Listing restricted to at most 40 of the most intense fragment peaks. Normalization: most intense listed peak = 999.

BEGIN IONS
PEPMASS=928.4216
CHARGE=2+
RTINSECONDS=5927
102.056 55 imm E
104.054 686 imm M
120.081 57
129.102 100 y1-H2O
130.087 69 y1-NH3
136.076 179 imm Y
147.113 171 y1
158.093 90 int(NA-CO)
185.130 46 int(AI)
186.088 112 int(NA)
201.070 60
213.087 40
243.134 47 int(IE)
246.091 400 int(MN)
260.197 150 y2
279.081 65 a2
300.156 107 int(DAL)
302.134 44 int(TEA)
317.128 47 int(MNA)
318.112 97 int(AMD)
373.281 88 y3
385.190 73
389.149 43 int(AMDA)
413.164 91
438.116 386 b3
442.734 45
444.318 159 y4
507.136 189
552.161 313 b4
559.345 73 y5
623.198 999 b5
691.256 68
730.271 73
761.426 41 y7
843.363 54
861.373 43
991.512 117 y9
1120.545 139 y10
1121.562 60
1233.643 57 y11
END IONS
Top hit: C(pyrocam)YMNAIETEAMDALLK
Match probability: 0.70
Competing matches: none
Observed mass: 1854.829 Da

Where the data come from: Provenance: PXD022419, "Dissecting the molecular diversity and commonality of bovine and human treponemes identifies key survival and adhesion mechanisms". Experimental condition: organism: Treponema sp. T19; material: cell pellet. Protease used: trypsin. Recorded on Q Exactive.